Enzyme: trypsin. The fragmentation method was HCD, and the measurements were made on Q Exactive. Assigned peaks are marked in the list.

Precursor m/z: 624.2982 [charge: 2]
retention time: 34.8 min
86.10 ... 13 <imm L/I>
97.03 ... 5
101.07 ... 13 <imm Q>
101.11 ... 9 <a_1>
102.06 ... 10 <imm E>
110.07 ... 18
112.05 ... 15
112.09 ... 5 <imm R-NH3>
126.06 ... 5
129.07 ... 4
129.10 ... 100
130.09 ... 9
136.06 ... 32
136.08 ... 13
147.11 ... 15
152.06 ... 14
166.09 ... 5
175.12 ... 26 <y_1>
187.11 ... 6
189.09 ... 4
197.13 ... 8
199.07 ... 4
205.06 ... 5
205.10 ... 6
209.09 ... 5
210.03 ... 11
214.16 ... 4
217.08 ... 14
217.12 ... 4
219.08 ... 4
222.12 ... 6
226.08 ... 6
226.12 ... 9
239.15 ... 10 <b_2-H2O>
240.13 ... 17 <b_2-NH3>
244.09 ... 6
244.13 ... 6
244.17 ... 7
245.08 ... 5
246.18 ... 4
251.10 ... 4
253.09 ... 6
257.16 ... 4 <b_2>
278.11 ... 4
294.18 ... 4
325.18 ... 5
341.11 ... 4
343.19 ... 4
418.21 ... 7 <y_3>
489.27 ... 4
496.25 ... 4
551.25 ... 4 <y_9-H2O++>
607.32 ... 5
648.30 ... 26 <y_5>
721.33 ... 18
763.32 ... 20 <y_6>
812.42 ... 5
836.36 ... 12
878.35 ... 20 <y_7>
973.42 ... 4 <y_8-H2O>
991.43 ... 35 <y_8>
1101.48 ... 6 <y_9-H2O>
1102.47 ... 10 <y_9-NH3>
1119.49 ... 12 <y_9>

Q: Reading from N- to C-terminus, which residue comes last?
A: Arginine, written R.

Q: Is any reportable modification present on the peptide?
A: Nope.

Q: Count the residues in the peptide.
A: Residues: 10.

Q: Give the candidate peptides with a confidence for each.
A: KQLDDTENER
Conf.: 99%
Competing matches: -

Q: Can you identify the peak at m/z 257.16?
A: The peak at m/z 257.16 is the ion b_2, which here means the first 2 residues (KQ), charge 1+.

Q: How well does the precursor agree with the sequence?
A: The computed m/z is 624.2968; the error is therefore +2.3 ppm.

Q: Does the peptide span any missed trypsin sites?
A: n = 1; after K1.

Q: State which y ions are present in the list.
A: y1, y3, y5, y6, y7, y8 and y9.